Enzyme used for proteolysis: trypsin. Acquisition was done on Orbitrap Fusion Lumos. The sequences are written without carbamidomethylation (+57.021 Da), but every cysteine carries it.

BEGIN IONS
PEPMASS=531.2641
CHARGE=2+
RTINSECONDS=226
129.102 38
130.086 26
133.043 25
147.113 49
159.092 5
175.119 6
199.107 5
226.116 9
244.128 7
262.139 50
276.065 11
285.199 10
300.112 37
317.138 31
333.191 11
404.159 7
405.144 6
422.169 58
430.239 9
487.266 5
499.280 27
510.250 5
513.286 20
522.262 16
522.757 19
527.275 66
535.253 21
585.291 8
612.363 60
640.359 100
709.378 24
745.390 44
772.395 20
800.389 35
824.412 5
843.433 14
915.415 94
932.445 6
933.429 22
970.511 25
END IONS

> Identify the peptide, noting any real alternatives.
CRPIICDK
Probability correct: 99%

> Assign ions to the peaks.
y1-H2O+ 129.102 | y1-NH3+ 130.086 | a1+ 133.043 | y1+ 147.113 | y2-H2O+ 244.128 | y2+ 262.139 | internal-CD 276.065 | b2-NH3+ 300.112 | b2+ 317.138 | y3-H2O+ 404.159 | y3-NH3+ 405.144 | y3+ 422.169 | a4+ 499.280 | b4-NH3+ 510.250 | prec-H2O++ 522.262 | b4+ 527.275 | y4+ 535.253 | a5+ 612.363 | b5+ 640.359 | y6+ 745.390 | a6+ 772.395 | b6+ 800.389 | b7+ 915.415

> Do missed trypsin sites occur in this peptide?
None were missed.

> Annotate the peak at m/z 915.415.
That's b7+ at m/z 915.415, in other words the first 7 residues (CRPIICD), charge 1+.